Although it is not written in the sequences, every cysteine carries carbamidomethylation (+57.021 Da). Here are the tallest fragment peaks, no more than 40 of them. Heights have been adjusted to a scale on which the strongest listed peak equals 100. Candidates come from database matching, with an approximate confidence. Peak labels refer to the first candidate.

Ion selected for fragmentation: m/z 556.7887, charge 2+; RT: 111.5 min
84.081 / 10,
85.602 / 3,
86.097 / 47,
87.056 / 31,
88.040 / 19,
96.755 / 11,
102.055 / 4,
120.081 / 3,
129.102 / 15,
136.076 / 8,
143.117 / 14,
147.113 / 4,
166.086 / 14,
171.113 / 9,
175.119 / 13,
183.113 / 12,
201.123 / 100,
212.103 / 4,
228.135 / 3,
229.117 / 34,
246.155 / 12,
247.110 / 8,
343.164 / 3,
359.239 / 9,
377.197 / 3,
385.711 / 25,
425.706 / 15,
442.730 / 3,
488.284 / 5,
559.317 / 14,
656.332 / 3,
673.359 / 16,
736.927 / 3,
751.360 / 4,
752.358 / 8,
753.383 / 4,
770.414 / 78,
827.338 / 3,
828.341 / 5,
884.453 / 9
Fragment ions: 86.10: immonium L/I | 87.06: immonium N | 88.04: a1 | 102.06: immonium E | 175.12: y1 | 201.12: a2 | 212.10: internal NP | 228.14: internal LN | 229.12: b2 | 246.16: y2 | 343.16: b3 | 359.24: y3 | 377.20: y7-NH3(2+) | 385.71: y7(2+) | 442.73: y8(2+) | 488.28: y4 | 559.32: y5 | 656.33: y6-NH3 | 673.36: y6 | 753.38: y7-NH3 | 770.41: y7 | 884.45: y8
Peptide: DLNPNAEIAR
Reliability: 99%
Also possible: n/a
Mods: none | Precursor mass error: +0.6 ppm | Observed mass: 1111.563 Da | Stretches of unproven order: D1-L2

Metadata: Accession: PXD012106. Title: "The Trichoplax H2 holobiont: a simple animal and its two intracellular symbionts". Species: Trichoplax sp. H2. Recorded for this sample: material: whole animals. Proteolysis was carried out with trypsin. The fragmentation method was HCD, and the measurements were made on Q Exactive.